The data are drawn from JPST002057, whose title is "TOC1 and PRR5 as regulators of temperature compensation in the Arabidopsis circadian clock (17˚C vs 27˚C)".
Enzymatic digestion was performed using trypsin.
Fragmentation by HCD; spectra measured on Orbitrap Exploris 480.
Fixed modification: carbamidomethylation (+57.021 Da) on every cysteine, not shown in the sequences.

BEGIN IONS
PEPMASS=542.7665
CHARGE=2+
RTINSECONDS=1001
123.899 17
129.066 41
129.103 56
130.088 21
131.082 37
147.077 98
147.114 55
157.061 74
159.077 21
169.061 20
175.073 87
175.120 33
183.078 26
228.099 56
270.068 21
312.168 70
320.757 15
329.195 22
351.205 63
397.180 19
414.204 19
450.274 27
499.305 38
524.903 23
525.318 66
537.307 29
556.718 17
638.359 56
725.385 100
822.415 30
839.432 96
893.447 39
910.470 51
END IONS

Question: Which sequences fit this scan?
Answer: SSANSTSVGFK
Confidence in the match: secure

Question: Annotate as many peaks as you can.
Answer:
y1-H2O	129.103
y1-NH3	130.088
internal SA-CO	131.082
a2	147.077
y1	147.114
b2-H2O	157.061
internal SA	159.077
b2	175.073
b3-H2O	228.099
y3	351.205
y4	450.274
y5	537.307
y6	638.359
y7	725.385
y8	839.432
y9-NH3	893.447
y9	910.470

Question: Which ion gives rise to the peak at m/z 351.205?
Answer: That peak, m/z 351.205, is y3: the last 3 residues (GFK), charge 1+.

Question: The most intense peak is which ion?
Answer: At m/z 725.385 the ion is y7, which denotes the last 7 residues (STSVGFK), charge 1+.